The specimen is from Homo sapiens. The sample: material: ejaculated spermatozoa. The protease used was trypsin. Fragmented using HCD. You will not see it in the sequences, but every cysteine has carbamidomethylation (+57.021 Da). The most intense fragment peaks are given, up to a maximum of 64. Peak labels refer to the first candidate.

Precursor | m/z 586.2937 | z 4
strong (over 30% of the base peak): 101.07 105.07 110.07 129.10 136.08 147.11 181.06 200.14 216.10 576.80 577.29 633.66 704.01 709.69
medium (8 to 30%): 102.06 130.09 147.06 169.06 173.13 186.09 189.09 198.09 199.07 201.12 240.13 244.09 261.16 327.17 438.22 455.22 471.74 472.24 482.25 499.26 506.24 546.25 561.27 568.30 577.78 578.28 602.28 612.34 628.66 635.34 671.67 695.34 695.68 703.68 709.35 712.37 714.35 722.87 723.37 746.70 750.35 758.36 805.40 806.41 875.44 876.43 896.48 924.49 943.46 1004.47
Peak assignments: 101.07 -> imm(Q), 102.06 -> imm(E), 110.07 -> imm(H), 129.10 -> y1-H2O, 130.09 -> y1-NH3, 136.08 -> imm(Y), 147.11 -> y1, 198.09 -> b2-H2O, 199.07 -> b2-NH3, 216.10 -> b2, 261.16 -> y2, 438.22 -> y7²⁺, 499.26 -> internal N[Deamidated]QVR, 602.28 -> y10²⁺, 628.66 -> y16³⁺, 695.34 -> y6-NH3, 709.69 -> y18³⁺, 712.37 -> y6, 714.35 -> b6, 758.36 -> y13²⁺, 875.44 -> y7, 924.49 -> b8, 1004.47 -> y8
Ranked matches:
- SQN[Deamidated]QVRIPSQAQEYGHKENK	low
- SQNQ[Deamidated]VRIPSQAQEYGHKENK	low
Neutral mass: 2341.146 Da